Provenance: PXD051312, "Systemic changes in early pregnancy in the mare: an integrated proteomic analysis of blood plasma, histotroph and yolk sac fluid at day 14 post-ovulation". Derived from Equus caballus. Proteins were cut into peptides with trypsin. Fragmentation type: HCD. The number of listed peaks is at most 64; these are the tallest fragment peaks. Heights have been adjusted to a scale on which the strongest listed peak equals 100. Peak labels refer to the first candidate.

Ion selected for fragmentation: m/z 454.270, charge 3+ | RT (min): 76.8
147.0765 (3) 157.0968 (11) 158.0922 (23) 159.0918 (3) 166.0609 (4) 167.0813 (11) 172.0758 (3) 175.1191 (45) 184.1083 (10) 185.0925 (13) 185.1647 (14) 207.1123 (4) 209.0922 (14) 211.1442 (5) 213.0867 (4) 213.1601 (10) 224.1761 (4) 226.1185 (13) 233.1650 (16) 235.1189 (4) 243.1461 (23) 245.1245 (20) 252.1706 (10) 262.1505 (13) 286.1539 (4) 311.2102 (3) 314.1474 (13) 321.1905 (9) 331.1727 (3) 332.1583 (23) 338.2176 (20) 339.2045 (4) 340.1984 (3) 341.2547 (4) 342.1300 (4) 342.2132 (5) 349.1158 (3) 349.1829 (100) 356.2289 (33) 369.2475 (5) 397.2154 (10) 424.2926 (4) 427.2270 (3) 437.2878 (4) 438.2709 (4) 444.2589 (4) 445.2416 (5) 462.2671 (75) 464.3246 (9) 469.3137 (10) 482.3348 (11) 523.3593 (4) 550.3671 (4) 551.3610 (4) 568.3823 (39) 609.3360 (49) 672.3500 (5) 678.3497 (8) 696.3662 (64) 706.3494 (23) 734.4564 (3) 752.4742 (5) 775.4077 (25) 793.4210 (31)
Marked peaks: y3 349.18 | y4 462.27 | y6 696.37 | y5 609.34 | y1 175.12 | b5 568.38 | b3 356.23 | y7 793.42 | y7-H2O 775.41 | b2 243.15 | y1-NH3 158.09 | y3-NH3 332.16 | y2-NH3 245.12 | b3-H2O 338.22 | LV-CO internal 185.16 | PS internal 185.09 | b2-NH3 226.12 | y2 262.15 | PS-H2O internal 167.08 | PS-CO internal 157.10 | y7 2+ 397.22 | LV internal 213.16 | y4-NH3 445.24 | LP internal 211.14 | b7 752.47 | b3-NH3 339.20 | b5-NH3 551.36 | b4-H2O 437.29 | KLV internal 341.25 | b4-NH3 438.27 | y4-H2O 444.26 | b5-H2O 550.37 | y3-H2O 331.17 | b7-H2O 734.46
Plausible peptides:
  NKLVLPSFISSR, probability 99%
Modifications: none | Elemental formula: C62H105N17O17 | Monoisotopic mass: 1359.7874 Da | Explained intensity: 78% | Backbone bonds with an ion: 9 of 11 | Stretches of unproven order: N1-K2, V4-L5